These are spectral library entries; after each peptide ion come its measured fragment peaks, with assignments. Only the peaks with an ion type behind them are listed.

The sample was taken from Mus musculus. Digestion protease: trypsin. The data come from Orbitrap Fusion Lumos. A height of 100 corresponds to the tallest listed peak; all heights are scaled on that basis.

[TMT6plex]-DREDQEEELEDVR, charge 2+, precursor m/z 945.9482
274.187 / 100 "y2"
937.434 / 27 "prec-NH3^2"
1617.705 / 22 "b11"
745.367 / 22 "b4"
936.941 / 14 "prec-H2O^2"
175.119 / 13 "y1"
809.357 / 10 "b11^2"
773.852 / 9 "y12^2"
1146.525 / 8 "y9"
230.170 / 8 "tag ion"
631.339 / 5 "y5"
1129.497 / 5 "y9-NH3"
389.214 / 4 "y3"
345.196 / 4 "b1"
630.783 / 4 "b8^2"
728.339 / 4 "b4-NH3"
1502.679 / 4 "b10"
1002.465 / 3 "b6"
1260.557 / 3 "b8"
257.160 / 3 "y2-NH3"
1600.686 / 3 "b11-NH3"
889.430 / 3 "y7"
1131.509 / 3 "b7"
800.350 / 3 "b11-H2O^2"
760.381 / 3 "y6"
1599.689 / 3 "b11-H2O"
727.355 / 2 "b4-H2O"
401.178 / 2 "int RED"
112.087 / 2 "immonium R-NH3"
Chance of being right: 99%